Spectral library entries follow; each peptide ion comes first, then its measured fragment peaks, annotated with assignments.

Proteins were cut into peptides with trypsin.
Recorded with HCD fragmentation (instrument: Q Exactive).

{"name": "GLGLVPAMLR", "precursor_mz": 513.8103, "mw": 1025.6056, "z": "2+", "mz": [72.082, 72.086, 74.061, 76.267, 84.045, 84.081, 86.097, 86.101, 87.056, 88.040, 96.815, 96.821, 102.055, 115.087, 120.081, 129.102, 130.050, 132.102, 136.076, 141.102, 143.107, 143.118, 147.112, 157.097, 157.133, 169.097, 171.113, 175.071, 175.119, 183.149, 185.128, 185.164, 186.123, 189.123, 201.122, 203.067, 211.144, 214.118, 225.159, 228.134, 231.134, 233.164, 239.174, 242.077, 244.165, 249.160, 260.087, 270.181, 271.140, 282.179, 286.139, 288.203, 294.170, 296.196, 299.134, 299.206, 313.189, 313.223, 319.172, 327.202, 331.161, 338.243, 341.218, 342.232, 343.161, 343.703, 359.157, 367.272, 370.208, 391.725, 395.265, 400.182, 412.292, 434.199, 440.286, 473.196, 504.804, 555.239, 570.306, 572.263, 573.274, 587.332, 597.261, 611.422, 620.326, 653.321, 654.317, 671.338, 677.836, 685.383, 686.401, 710.345, 713.357, 713.863, 766.389, 767.370, 799.478, 856.506, 858.504, 866.436], "height": [67, 1, 2, 1, 4, 3, 81, 1, 3, 1, 2, 7, 3, 1, 9, 6, 1, 3, 20, 1, 1, 43, 3, 4, 3, 1, 20, 7, 13, 4, 1, 1, 4, 1, 1, 3, 3, 4, 5, 26, 5, 3, 5, 3, 1, 1, 1, 4, 3, 3, 3, 1, 11, 1, 3, 3, 2, 21, 23, 10, 1, 3, 17, 1, 1, 2, 1, 1, 1, 1, 6, 1, 14, 9, 3, 6, 6, 5, 3, 11, 5, 100, 17, 1, 1, 1, 3, 1, 4, 6, 32, 4, 1, 1, 1, 17, 3, 21, 1, 11], "ion": ["immonium V", "", "", "", "", "", "immonium L/I", "", "", "", "", "", "", "", "", "", "", "", "", "int PA-CO", "", "a2", "", "", "", "int PA", "b2", "", "y1", "", "", "", "", "", "", "", "", "", "", "b3", "", "", "", "", "", "", "", "int GLV", "", "", "", "y2", "y5 2+", "", "", "", "", "a4", "", "", "", "", "b4", "", "", "y6 2+", "", "", "", "", "", "", "a5", "", "b5", "", "precursor-H2O 2+", "", "y5-NH3", "", "", "y5", "", "", "", "", "", "", "", "", "y6", "", "", "", "", "", "y7", "y8", "", ""]}
Conf.: almost certain

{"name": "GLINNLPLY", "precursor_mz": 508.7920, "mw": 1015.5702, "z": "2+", "mz": [71.069, 72.082, 84.045, 86.097, 87.056, 91.055, 96.815, 96.822, 102.055, 119.049, 120.081, 123.044, 127.086, 136.065, 136.076, 143.118, 147.044, 147.112, 155.081, 157.134, 158.092, 159.091, 165.054, 169.133, 171.113, 175.119, 182.081, 183.149, 186.126, 200.140, 205.097, 211.144, 228.134, 229.093, 233.164, 239.174, 256.127, 268.166, 284.123, 284.197, 286.140, 294.178, 295.164, 299.189, 313.185, 318.180, 324.228, 325.150, 325.186, 342.177, 353.255, 355.197, 365.144, 381.250, 382.171, 383.191, 392.217, 398.239, 399.199, 410.241, 411.234, 427.266, 428.261, 431.266, 455.260, 467.261, 478.231, 484.287, 495.254, 504.275, 505.299, 512.284, 523.324, 552.317, 563.316, 575.281, 580.342, 581.355, 589.365, 591.312, 597.372, 608.339, 625.367, 627.358, 633.318, 662.392, 677.393, 688.369, 693.431, 694.427, 705.391, 722.417, 732.383, 790.486, 807.510, 818.478, 835.497, 861.428, 918.449, 1038.703], "height": [4, 6, 1, 100, 6, 2, 3, 7, 2, 1, 13, 6, 3, 1, 47, 25, 1, 3, 11, 1, 2, 2, 44, 2, 10, 7, 90, 23, 1, 1, 1, 31, 10, 8, 3, 4, 1, 1, 11, 4, 1, 1, 12, 5, 2, 3, 2, 4, 2, 16, 3, 1, 1, 4, 4, 4, 38, 2, 4, 3, 1, 2, 15, 1, 5, 4, 6, 2, 17, 8, 9, 17, 1, 1, 2, 1, 7, 1, 2, 9, 3, 18, 16, 1, 12, 1, 2, 1, 2, 3, 6, 7, 8, 2, 1, 2, 4, 6, 13, 1], "ion": ["", "", "", "immonium L/I", "immonium N", "", "", "", "", "", "", "", "", "", "immonium Y", "a2", "", "", "", "", "", "", "", "", "b2", "", "y1", "int LP-CO", "", "int IN-CO", "", "int LP", "int IN", "int NN", "", "", "", "", "", "b3", "", "", "y2", "", "", "", "int LPL", "", "int NLP", "int INN", "", "", "", "", "", "", "y3", "b4", "", "", "", "", "", "", "int LINN", "", "", "a5", "b5-NH3", "", "y4", "b5", "", "", "", "", "", "", "", "", "a6", "b6-NH3", "b6", "", "", "", "", "", "", "a7", "b7-NH3", "b7", "", "", "a8", "b8-NH3", "b8", "", "", ""]}
Conf.: almost certain

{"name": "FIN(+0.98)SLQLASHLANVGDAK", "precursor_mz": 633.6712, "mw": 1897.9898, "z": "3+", "mz": [136.076, 147.112, 155.118, 173.128, 175.119, 187.143, 197.127, 199.180, 200.139, 201.123, 203.066, 218.150, 227.175, 233.164, 242.150, 261.159, 298.139, 316.150, 329.182, 333.175, 390.198, 409.172, 426.199, 427.179, 444.208, 462.748, 489.266, 506.262, 512.792, 540.266, 541.784, 557.291, 576.265, 598.327, 603.309, 628.326, 642.355, 653.348, 653.845, 662.353, 672.405, 674.345, 697.356, 715.365, 718.896, 762.414, 787.430, 794.370, 802.411, 810.919, 811.416, 819.924, 834.406, 852.427, 865.415, 876.467, 914.524, 924.487, 965.511, 1011.520, 1020.593, 1036.550, 1042.581, 1082.557, 1150.575, 1195.641, 1249.652, 1306.670, 1323.700, 1421.700, 1492.733], "height": [4, 6, 2, 3, 2, 1, 1, 3, 3, 3, 2, 21, 2, 100, 6, 15, 7, 5, 2, 5, 10, 2, 1, 2, 8, 2, 3, 2, 2, 2, 3, 5, 2, 4, 7, 4, 2, 2, 7, 5, 2, 12, 1, 2, 7, 9, 7, 2, 3, 6, 10, 75, 3, 2, 3, 6, 2, 8, 5, 18, 3, 4, 2, 18, 3, 11, 4, 3, 2, 8, 2], "ion": ["", "y1", "", "", "", "", "", "", "y2-H2O", "y2-NH3", "int N(+0.98)S", "y2", "", "a2", "int LQ", "b2", "", "y3-NH3", "int SLQ", "y3", "y4", "", "", "", "int N(+0.98)SLQ", "y9 2+", "y5", "y10 2+", "", "", "y11 2+", "", "", "y12 2+", "y6", "", "", "y13-H2O 2+", "y13-NH3 2+", "y13 2+", "", "y7", "b13-NH3 2+", "", "y14 2+", "y15 2+", "y8", "", "", "y16-H2O 2+", "y16-NH3 2+", "y16 2+", "", "", "", "y17 2+", "", "y9", "", "y10", "", "", "", "y11", "", "y12", "", "y13-NH3", "y13", "", ""]}
Conf.: almost certain